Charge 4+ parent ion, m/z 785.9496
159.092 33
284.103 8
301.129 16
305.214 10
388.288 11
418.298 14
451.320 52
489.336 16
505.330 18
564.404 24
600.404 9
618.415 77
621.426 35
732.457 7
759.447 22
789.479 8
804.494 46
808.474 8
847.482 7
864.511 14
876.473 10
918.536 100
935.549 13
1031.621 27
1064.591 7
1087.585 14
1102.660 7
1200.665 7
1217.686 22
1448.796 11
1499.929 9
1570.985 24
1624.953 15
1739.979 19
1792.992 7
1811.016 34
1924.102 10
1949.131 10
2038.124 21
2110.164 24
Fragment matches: 451.320 y1 +K(tmtpro) | 564.404 y2 +L | 621.426 y3 +G | 864.511 y5 +NE | 935.549 y6 +A | 1064.591 y7 +E | 1624.953 y9 +K(tmtpro)Q | 1739.979 y10 +D | 1811.016 y11 +A | 1924.102 y12 +I | 2110.164 y14 +AD | 418.298 b1 +(tmtpro)-L | 505.330 b2 +S | 618.415 b3 +I | 804.494 b4 +W | 918.536 b5 +N | 1031.621 b6 +I | 1102.660 b7 +A | 1217.686 b8 +D | 1949.131 b12 | 732.457 y4-H2O | 847.482 y5-NH3 | 1792.992 y11-H2O | 600.404 b3-H2O | 1200.665 b8-NH3 | 301.129 internal WN | 159.092 immonium W | 305.214 tag ion
Leading candidate: (tmtpro)-LSIWNIADIADK(tmtpro)QEANEGLK(tmtpro)
Match probability: 99%
PTMs: a TMTpro tag on the N-terminus, a TMTpro tag on K12 and a TMTpro tag on K20 | Bond coverage: 18 of 19 | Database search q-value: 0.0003 | From protein: WD repeat-containing protein 7 (Wdr7, Q9ERH3) | Species: Rattus norvegicus | Residues the ladder does not order: N16-E17

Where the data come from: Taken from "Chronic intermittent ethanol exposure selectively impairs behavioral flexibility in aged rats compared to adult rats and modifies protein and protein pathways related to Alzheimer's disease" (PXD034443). This one is from Rattus norvegicus. Experimental condition: material: hippocampus; time: aged (70 weeks old at start); tmt mix: ethanol gavage and water gavage rats; fraction: 13. The digest was prepared with trypsin. Instrument: Q Exactive HF.